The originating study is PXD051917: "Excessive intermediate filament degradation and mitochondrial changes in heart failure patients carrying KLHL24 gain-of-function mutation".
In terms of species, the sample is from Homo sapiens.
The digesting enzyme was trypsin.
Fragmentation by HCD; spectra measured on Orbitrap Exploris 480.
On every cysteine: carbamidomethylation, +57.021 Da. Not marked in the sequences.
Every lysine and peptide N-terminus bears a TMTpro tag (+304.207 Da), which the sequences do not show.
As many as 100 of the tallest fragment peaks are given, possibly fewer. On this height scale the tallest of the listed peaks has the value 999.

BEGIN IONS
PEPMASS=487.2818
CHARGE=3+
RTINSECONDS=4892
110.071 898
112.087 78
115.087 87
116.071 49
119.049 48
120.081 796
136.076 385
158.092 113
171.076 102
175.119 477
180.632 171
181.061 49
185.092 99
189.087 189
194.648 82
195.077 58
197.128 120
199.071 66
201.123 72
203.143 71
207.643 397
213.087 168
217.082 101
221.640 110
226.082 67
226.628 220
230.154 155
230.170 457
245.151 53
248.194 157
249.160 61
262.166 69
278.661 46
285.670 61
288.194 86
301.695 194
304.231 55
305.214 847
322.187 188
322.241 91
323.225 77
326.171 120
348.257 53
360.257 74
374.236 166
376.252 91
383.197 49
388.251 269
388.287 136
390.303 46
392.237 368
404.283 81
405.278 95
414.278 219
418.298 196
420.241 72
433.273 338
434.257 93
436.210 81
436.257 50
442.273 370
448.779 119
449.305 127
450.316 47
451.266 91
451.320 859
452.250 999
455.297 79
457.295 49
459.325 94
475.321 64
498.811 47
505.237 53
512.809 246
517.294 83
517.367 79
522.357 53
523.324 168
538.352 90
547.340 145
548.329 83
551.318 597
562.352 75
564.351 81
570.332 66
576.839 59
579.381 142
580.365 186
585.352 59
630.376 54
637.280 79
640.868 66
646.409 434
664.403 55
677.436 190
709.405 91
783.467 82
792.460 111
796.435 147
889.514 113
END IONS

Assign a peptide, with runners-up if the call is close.
1) M[+15.9949]VISEEK, probability 99%

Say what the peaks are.
y1 at 451.320 | y2 at 580.365 | y3 at 709.405 | y4 at 796.435 | b1 at 452.250 | b2 at 551.318 | b3 at 664.403 | y2-H2O at 562.352 | a2 at 523.324 | tag ion at 305.214

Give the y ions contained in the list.
y1, y2, y3 and y4.

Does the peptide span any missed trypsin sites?
The peptide contains none.